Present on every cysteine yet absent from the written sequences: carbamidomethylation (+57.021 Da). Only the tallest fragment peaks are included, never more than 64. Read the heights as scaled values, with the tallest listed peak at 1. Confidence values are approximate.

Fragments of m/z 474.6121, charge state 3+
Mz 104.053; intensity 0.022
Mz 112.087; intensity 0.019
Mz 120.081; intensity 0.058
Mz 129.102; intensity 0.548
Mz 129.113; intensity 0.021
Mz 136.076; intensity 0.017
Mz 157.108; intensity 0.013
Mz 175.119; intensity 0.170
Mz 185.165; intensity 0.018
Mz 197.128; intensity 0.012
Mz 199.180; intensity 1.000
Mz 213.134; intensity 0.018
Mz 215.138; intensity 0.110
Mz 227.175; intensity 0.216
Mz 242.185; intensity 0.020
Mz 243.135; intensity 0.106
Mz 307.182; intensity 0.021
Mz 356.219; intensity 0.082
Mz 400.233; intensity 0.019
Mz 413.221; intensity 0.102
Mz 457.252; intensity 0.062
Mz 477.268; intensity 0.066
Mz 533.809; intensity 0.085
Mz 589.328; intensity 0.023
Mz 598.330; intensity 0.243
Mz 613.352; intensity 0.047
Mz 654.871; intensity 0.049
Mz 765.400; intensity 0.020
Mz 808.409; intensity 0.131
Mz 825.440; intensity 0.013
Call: LIEIKPDRGPGAR
Estimated probability: 65%
Other contenders: LIEIKPDRGPAGR (35%)
Precursor neutral mass: 1420.814 Da
Fragment annotation, assuming the first: 175.12 y1, 400.23 y4, 457.25 y5, 613.35 y6, 307.18 y6++, 825.44 y8, 413.22 y8++, 477.27 y9++, 533.81 y10++, 598.33 y11++, 654.87 y12++, 227.18 b2, 356.22 b3, 157.11 y1-H2O, 808.41 y8-NH3, 589.33 y11-H2O++, 199.18 a2, 215.14 int. IE-CO, 242.19 int. IK, 243.14 int. IE, 112.09 Imm-R-NH3, 129.11 Imm-R

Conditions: Origin (species): Microbacterium sp. Proteins were separated by SDS-PAGE, gel bands were excised and digested with trypsin, and peptides were analysed by nanoLC-MS/MS with a 180-min gradient on a Q Exactive HF. The sample: strain: HG3. The digest was prepared with trypsin. The spectra were recorded on Q Exactive HF.